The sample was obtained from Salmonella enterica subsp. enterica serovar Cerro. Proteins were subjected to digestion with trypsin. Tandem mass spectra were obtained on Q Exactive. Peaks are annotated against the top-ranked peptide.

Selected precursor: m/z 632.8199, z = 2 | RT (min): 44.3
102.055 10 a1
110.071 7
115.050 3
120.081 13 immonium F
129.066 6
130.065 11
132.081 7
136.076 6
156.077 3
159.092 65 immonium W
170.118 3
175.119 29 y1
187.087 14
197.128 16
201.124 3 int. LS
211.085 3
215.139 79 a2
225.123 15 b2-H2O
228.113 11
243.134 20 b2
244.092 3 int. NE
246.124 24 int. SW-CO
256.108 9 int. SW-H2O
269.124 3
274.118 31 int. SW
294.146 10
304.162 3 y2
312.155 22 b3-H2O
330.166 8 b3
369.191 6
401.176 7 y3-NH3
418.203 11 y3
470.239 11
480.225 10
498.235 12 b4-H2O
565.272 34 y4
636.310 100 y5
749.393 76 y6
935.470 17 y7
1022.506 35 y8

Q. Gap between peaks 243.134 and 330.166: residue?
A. The gap is 87.032, which matches serine (S), residue mass 87.032.

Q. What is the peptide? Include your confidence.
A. ELSWLAFNER
Assignment confidence: very strong

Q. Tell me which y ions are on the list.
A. y1, y2, y3, y4, y5, y6, y7 and y8.

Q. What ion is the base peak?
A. You are looking at y5 at m/z 636.310, which corresponds to the last 5 residues (AFNER), charge 1+.

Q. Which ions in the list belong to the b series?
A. b2 and b3.